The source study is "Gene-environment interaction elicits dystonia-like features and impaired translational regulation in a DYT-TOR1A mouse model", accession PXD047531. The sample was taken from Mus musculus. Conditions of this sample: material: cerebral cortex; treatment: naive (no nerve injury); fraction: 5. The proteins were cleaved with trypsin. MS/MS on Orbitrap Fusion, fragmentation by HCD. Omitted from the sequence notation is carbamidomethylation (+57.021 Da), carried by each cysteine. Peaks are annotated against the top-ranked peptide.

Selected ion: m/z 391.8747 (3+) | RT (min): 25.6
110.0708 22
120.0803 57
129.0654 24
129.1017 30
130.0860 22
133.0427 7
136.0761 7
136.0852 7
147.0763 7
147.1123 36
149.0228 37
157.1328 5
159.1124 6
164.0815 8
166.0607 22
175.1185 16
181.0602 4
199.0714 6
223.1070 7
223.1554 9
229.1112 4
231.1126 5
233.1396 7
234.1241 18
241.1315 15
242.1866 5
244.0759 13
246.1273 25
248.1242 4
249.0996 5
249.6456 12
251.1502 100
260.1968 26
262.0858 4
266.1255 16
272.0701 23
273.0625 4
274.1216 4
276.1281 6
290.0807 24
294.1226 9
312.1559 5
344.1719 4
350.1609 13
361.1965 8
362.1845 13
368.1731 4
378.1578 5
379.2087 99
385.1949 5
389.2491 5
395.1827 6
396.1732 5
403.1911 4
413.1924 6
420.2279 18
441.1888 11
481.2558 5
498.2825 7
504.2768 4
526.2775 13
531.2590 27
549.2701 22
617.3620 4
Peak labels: y1 at 147.1123, y2 at 260.1968, y3 at 420.2279, y4 at 549.2701, b2 at 251.1502, b3 at 379.2087, b4 at 526.2775, y1-H2O at 129.1017, y1-NH3 at 130.0860, y2-H2O at 242.1866, y4-H2O at 531.2590, b2-H2O at 233.1396, b3-H2O at 361.1965, b3-NH3 at 362.1845, a2 at 223.1554, a4 at 498.2825, CL-CO internal at 246.1273, EC-CO internal at 262.0858, HQ internal at 266.1255, EC-H2O internal at 272.0701, CL internal at 274.1216, EC internal at 290.0807, HQF internal at 413.1924, Imm-H at 110.0708, Imm-F at 120.0803, Imm-C(cam) at 133.0427
Rank 1: IHQFVECLK (prob. 0.99)
Mods: only the fixed ones; Explained intensity: 66%; Bonds covered: 7 of 8